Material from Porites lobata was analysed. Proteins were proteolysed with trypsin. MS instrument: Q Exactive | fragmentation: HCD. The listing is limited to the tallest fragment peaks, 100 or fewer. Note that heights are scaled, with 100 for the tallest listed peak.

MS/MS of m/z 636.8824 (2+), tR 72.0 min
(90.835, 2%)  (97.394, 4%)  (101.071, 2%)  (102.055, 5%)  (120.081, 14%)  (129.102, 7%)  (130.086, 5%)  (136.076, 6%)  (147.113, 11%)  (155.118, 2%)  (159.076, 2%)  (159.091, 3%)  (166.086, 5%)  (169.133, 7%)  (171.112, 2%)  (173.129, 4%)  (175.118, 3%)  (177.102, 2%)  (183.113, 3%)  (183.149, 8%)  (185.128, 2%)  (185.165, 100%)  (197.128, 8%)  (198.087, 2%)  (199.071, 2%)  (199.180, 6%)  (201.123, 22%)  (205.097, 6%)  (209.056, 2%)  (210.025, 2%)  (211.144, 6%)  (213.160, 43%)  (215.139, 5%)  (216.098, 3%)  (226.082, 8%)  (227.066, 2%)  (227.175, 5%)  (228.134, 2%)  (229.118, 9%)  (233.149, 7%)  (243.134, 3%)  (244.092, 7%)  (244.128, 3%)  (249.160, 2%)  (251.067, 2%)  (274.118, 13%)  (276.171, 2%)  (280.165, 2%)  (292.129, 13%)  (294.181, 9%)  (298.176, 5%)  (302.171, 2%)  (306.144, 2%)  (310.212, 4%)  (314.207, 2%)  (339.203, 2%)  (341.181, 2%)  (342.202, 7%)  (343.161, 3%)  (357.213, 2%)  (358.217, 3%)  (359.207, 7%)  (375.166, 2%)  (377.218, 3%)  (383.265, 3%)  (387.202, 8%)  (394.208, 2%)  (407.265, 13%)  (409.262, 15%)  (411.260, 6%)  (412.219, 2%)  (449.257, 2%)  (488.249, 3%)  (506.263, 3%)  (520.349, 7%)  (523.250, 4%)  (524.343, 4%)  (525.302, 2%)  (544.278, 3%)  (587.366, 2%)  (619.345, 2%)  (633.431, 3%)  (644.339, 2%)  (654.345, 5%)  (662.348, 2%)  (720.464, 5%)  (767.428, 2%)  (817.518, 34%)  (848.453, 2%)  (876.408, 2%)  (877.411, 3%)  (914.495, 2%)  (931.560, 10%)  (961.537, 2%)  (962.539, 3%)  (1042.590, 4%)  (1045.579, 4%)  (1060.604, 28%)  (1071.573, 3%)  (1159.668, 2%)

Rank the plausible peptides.
LVENPSLILFK
Match probability: 0.99

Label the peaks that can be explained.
[(147.113, "y1"), (294.181, "y2"), (407.265, "y3"), (520.349, "y4"), (633.431, "y5"), (720.464, "y6"), (817.518, "y7"), (409.262, "y7++"), (931.560, "y8"), (1060.604, "y9"), (1159.668, "y10"), (213.160, "b2"), (342.202, "b3"), (129.102, "y1-H2O"), (130.086, "y1-NH3"), (276.171, "y2-H2O"), (1042.590, "y9-H2O"), (185.165, "a2"), (314.207, "a3"), (173.129, "SL-CO internal"), (183.113, "SL-H2O internal"), (199.180, "LI-CO internal"), (201.123, "SL internal"), (216.098, "EN-CO internal"), (226.082, "EN-H2O internal"), (227.175, "LI internal"), (229.118, "VE internal"), (244.092, "EN internal"), (280.165, "PSL-H2O internal"), (298.176, "PSL internal"), (343.161, "VEN internal"), (411.260, "PSLI internal"), (412.219, "NPSL internal"), (524.343, "PSLIL internal"), (102.055, "immonium E"), (120.081, "immonium F")]

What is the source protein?
Beta/gamma crystallin 'Greek key' domain-containing protein (PLOB_00038361, A0ABN8P7V8), residues 77 to 87.

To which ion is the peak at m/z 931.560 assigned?
The peak at m/z 931.560 is y8: the last 8 residues (NPSLILFK), charge 1+.